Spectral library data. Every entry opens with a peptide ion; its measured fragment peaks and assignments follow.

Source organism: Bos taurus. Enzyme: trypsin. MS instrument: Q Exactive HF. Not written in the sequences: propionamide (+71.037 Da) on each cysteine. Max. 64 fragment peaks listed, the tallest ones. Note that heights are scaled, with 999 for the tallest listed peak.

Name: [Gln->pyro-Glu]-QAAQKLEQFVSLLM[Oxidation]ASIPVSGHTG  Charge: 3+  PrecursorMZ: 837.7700
173.092 119
187.144 141
201.123 123 SL internal
212.962 193
212.982 115
215.139 116
229.116 94
253.038 85
261.126 140 LM[Oxidation] internal
288.099 149
316.114 92
316.164 112
382.166 80 b4
458.200 177 y5
481.273 84
514.266 187 b9 2+
593.296 108 y12 2+
598.309 338 b11-H2O 2+
607.307 117 b11 2+
607.823 111
612.379 125
635.266 117
636.305 252 y7-H2O
654.318 999 y7
654.847 154 b12-H2O 2+
676.384 180
735.834 96
752.388 165 b7
767.401 191 y8
819.434 107
854.434 333 y9
875.470 110
880.437 209 b8
925.479 284 y10
978.991 119
1009.486 103
1027.522 215 b9
1072.500 208 y11
1126.584 139 b10
1195.605 250 b11-H2O
1205.640 119
1213.622 108 b11
1327.693 117
2000.402 90
Certainty: almost certain, 99%

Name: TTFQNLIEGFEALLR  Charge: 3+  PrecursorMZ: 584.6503
129.103 122
175.120 260 y1
199.180 606 LI-CO internal
201.124 130
227.175 332 LI internal
277.119 138 FE internal
303.556 208
303.590 130
401.285 209 y3
472.324 528 y4
592.273 206 b5
601.368 325 y5
705.353 274 b6
748.434 144 y6
805.454 573 y7
828.483 160
916.490 185 y8-H2O
934.500 999 y8
938.678 180
941.553 572
942.577 212
Certainty: almost certain, 99%

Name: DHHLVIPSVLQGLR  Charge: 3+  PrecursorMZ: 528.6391
110.072 250 imm H
120.081 844
129.102 632
130.086 159
136.076 626
147.114 286
157.097 223 PS-CO internal
159.092 162
159.113 123
167.082 162 PS-H2O internal
175.119 564 y1
185.092 304 PS internal
186.087 114 QG internal
187.145 337
188.753 111
197.129 160
199.181 211
201.123 258
207.113 178
213.162 131 LV internal
215.138 622
231.382 113
233.164 215
235.107 182
244.167 163
251.150 154 HL internal
253.095 131 b2
266.150 154
287.659 143
288.203 244 y2
298.177 533 IPS internal
301.658 199 b5 2+
316.187 337
343.249 113
345.226 311 y3
350.220 204 HLV internal
371.218 134
372.144 134 b3-H2O
390.152 411 b3
397.245 267 VIPS internal
401.269 125
411.260 439
416.259 265
435.265 417 y8 2+
441.353 123
456.256 127 y4-NH3
469.242 339
473.283 483 y4
503.234 609 b4
574.309 172 a5
582.269 281
584.293 156 b5-H2O
586.364 752 y5
587.376 129
602.301 999 b5
681.358 141
685.438 227 y6
715.393 462 b6
741.420 218
772.466 505 y7
782.449 169
795.385 144
851.508 168 y8-H2O
869.521 949 y8
Certainty: almost certain, 99%

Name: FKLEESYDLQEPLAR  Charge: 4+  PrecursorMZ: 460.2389
129.102 206
131.070 45
133.086 166
136.076 248 imm Y
147.112 77
157.134 81 LA-CO internal
175.119 242 y1
176.022 49
177.113 89
183.149 92
185.127 59 LA internal
186.091 56
199.180 84
201.123 138
205.106 50
212.952 50
212.972 181
216.124 131
223.108 60 SY-CO internal
228.650 276 y4 2+
241.082 137
243.132 58 LE internal
246.133 112
246.157 154 y2
251.102 78 SY internal
257.415 45
268.723 47
279.098 69 YD internal
283.143 57
359.240 108 y3
362.030 49
363.180 48
415.252 162
425.244 63
439.266 55 y4-NH3
443.247 88
456.292 999 y4
487.298 114
506.734 100 b8 2+
507.332 56
567.322 81 y5-H2O
568.236 79
585.336 179 y5
615.356 234
647.333 62 b5
667.324 70
678.355 68
696.364 55 y6-NH3
724.548 56
734.358 75
735.408 71
737.292 62
1012.459 273 b8
1147.804 54
Certainty: almost certain, 99%